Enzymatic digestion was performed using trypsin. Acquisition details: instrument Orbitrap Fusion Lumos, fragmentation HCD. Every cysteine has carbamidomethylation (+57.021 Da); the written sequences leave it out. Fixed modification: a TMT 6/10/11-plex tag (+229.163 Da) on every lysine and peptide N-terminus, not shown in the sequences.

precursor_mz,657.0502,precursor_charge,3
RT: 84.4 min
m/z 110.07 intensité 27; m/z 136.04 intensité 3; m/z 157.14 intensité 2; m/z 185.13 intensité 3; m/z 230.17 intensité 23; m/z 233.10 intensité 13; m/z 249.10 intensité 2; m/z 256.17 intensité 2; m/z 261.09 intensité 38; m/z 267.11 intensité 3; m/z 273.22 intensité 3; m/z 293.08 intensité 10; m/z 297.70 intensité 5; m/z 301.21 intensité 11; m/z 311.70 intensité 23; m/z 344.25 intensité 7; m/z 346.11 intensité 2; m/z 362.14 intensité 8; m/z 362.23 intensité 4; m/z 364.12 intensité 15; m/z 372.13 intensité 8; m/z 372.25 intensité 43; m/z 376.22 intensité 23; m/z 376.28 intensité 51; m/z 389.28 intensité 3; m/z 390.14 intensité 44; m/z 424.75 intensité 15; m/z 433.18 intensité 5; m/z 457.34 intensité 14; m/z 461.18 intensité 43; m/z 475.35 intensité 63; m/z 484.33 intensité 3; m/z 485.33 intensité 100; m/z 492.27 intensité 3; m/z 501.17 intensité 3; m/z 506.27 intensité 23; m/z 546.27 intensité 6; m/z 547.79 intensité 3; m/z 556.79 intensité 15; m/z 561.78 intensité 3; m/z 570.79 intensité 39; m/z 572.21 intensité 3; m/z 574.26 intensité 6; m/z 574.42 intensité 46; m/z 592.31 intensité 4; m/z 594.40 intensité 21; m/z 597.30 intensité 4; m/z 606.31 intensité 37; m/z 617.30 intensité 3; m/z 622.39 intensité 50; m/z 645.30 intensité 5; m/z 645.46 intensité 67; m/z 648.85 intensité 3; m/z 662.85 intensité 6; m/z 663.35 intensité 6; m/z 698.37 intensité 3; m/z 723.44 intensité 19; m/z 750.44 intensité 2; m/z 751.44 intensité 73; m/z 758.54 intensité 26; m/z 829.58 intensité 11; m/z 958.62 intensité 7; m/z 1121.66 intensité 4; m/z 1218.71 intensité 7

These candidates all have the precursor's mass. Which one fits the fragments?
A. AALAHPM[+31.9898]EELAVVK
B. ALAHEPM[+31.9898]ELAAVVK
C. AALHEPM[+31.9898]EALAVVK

Selected: C, AALHEPM[+31.9898]EALAVVK.

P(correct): 0.90
Matched peaks:
- 376.28: y(1)
- 475.35: y(2)
- 574.42: y(3)
- 645.46: y(4)
- 758.54: y(5)
- 829.58: y(6)
- 958.62: y(7)
- 1121.66: y(8)
- 1218.71: y(9)
- 301.21: b(1)
- 372.25: b(2)
- 485.33: b(3)
- 622.39: b(4)
- 311.70: b(4)²⁺
- 751.44: b(5)
- 376.22: b(5)²⁺
- 424.75: b(6)²⁺
- 506.27: b(7)²⁺
- 570.79: b(8)²⁺
- 606.31: b(9)²⁺
- 662.85: b(10)²⁺
- 698.37: b(11)²⁺
- 561.78: b(8)-H2O²⁺
- 597.30: b(9)-H2O²⁺
- 273.22: a(1)
- 344.25: a(2)
- 457.34: a(3)
- 594.40: a(4)
- 723.44: a(5)
- 157.14: internal-AL-CO
- 185.13: internal-AL
- 233.10: internal-PM[+31.9898]-CO
- 249.10: internal-HE-H2O
- 256.17: internal-ALA
- 261.09: internal-PM[+31.9898]
- 267.11: internal-HE
- 293.08: internal-M[+31.9898]E
- 346.11: internal-M[+31.9898]EA-H2O
- 364.12: internal-M[+31.9898]EA
- 372.13: internal-EPM[+31.9898]-H2O
- 390.14: internal-EPM[+31.9898]
- 461.18: internal-PM[+31.9898]EA
- 574.26: internal-PM[+31.9898]EAL
- 645.30: internal-PM[+31.9898]EALA
- 110.07: imm. H
- 230.17: cleaved tag
- 663.35: b(10)²⁺ isotope